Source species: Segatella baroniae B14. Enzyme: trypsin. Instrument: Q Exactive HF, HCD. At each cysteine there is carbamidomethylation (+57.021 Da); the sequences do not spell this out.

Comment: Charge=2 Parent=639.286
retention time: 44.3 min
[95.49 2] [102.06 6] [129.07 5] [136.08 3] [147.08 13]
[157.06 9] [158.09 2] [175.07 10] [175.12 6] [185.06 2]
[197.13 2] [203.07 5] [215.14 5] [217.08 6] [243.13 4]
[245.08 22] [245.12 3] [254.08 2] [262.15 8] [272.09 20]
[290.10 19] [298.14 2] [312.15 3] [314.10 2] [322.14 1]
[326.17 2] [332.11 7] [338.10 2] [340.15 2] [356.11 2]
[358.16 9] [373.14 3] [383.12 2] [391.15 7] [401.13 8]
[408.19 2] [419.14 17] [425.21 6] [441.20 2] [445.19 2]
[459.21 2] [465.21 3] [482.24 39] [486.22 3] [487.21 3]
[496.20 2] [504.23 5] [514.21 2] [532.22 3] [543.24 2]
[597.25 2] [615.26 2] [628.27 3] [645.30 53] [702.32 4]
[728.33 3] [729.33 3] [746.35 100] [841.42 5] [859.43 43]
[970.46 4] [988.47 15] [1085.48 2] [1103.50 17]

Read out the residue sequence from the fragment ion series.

Precursor: m/z 639.286; charge: 2+; neutral mass: 1276.557 Da.

y series, read from the C-terminus, beginning at water plus a proton (19.018):
y1 175.12: +156.10 = R
y2 262.15: +87.03 = S
y3 425.21: +163.06 = Y
y4 482.24: +57.03 = G
y5 645.30: +163.06 = Y
y6 746.35: +101.05 = T
y7 859.43: +113.08 = L/I
y8 988.47: +129.04 = E
y9 1103.50: +115.03 = D
What is left from the last y ion to MH+: 174.06 = perhaps S + S

b ions: N-terminus first, starting mass one proton (1.007):
b2 175.07: +174.06 = perhaps S + S
b3 290.10: +115.03 = D
b4 419.14: +129.04 = E
b5 532.22: +113.08 = L/I

The steps fix (174.06 Da)DELTYGYSR, where a mass stands for residues that they leave open. Read L as L or I.

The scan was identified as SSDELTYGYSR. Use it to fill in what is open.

Gap 174.06 -> SS (174.064)
The peptide's calculated mass is 1276.557 Da.

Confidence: almost certain, 99%
Ion assignments: 175.12 y1; 262.15 y2; 425.21 y3; 482.24 y4; 645.30 y5; 746.35 y6; 859.43 y7; 988.47 y8; 1103.50 y9; 175.07 b2; 290.10 b3; 419.14 b4; 532.22 b5; 158.09 y1-NH3; 408.19 y3-NH3; 465.21 y4-NH3; 628.27 y5-NH3; 728.33 y6-H2O; 841.42 y7-H2O; 970.46 y8-H2O; 1085.48 y9-H2O; 543.24 y9-H2O(2+); 157.06 b2-H2O; 272.09 b3-H2O; 401.13 b4-H2O; 514.21 b5-H2O; 615.26 b6-H2O; 147.08 a2; 391.15 a4; 504.23 a5; 185.06 internal SD-H2O; 197.13 internal LT-H2O; 203.07 internal SD; 215.14 internal LT; 217.08 internal DE-CO; 243.13 internal EL; 245.08 internal DE; 314.10 internal SDE-H2O; 322.14 internal TYG; 332.11 internal SDE; 340.15 internal DEL-H2O; 358.16 internal DEL; 445.19 internal SDEL; 459.21 internal DELT; 102.06 immonium E; 136.08 immonium Y